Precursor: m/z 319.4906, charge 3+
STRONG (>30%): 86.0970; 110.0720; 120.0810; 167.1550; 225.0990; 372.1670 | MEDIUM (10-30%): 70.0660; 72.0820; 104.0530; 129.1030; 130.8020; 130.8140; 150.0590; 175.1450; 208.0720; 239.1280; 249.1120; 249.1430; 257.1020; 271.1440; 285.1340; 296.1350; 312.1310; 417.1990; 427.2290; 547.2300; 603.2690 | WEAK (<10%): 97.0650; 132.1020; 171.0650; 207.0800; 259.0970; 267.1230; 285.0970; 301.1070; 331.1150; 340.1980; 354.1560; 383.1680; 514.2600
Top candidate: SHFASSHAL 0.99
Chemical formula: C42H61N13O13
Mass error: -1.3 ppm
Matched intensity: 51%
Cleavages seen: 6 of 8
From protein: DNA-dependent protein kinase catalytic subunit (PRKDC, P78527)
Species: Homo sapiens
Neutral mass: 955.450 Da
Residues the ladder does not order: S1-H2, H7-A8
Peak assignments: 86.10 imm. L/I; 110.07 imm. H; 120.08 imm. F; 132.10 y1; 225.10 b2; 285.13 HF internal; 296.14 SHA internal; 312.13 SSH internal; 340.20 y3; 354.16 b3-H2O; 372.17 b3; 383.17 ASSH internal; 427.23 y4; 514.26 y5

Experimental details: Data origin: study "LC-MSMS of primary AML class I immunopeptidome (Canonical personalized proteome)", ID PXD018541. The origin of the sample is Homo sapiens. Experimental condition: material: leukemic blasts; clinical group: acute myeloid leukemia; extract: MHC class I peptides. Digestion protocol: none (no protease). Measured on Q Exactive HF.